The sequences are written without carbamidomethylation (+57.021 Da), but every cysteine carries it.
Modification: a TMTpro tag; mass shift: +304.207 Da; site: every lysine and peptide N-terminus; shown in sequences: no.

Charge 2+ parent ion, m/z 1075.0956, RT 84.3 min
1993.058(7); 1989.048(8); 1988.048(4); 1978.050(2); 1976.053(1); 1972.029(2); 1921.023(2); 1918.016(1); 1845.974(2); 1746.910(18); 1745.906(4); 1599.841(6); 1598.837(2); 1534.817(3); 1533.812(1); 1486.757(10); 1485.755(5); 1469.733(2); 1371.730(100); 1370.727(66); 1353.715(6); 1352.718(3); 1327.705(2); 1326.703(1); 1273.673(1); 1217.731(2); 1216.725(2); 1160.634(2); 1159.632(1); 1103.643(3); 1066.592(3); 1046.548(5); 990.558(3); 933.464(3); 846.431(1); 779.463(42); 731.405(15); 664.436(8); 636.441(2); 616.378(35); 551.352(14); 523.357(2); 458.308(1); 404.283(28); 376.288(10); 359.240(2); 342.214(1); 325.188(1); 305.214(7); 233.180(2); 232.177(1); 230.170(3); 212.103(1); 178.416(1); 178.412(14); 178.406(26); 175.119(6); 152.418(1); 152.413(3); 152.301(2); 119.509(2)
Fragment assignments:
175.119: y1
359.240: y3
458.308: y4
616.378: y6
731.405: y7
846.431: y8
933.464: y9
1046.548: y10
1159.632: y11
1273.673: y12
1370.727: y13
1485.755: y14
1598.837: y15
1745.906: y16
404.283: b1
551.352: b2
664.436: b3
779.463: b4
990.558: b6
1103.643: b7
1216.725: b8
1533.812: b11
342.214: y3-NH3
1352.718: y13-H2O
376.288: a1
523.357: a2
636.441: a3
212.103: internal PN
325.188: internal PNI
305.214: tag ion
1217.731: b8 M+1
1371.730: y13 M+1
Potential peptides:
  VFLDPNILSDDGTVALR	99%
Modified residues: only the fixed ones
Chemical formula: C90[13C]7H158N22[15N]2O30
Monoisotopic mass: 2148.1751 Da
Precursor mass error: +0.7 ppm
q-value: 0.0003
Residues whose order the peaks leave open: G12-T13, A15-L16

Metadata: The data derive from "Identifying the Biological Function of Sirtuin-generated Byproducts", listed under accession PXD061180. Source organism: Homo sapiens. Recorded for this sample: strain: HCT116; material: cell lysate; extract: soluble fraction after 48-58 °C heat gradient; multiplexed treatments: water control, O-acetyl-ADP-ribose, ADP-ribose, nicotinamide, NAD, AMP (1 mM each). Digestion enzyme: trypsin. Run on Orbitrap Fusion Lumos, fragmented with HCD.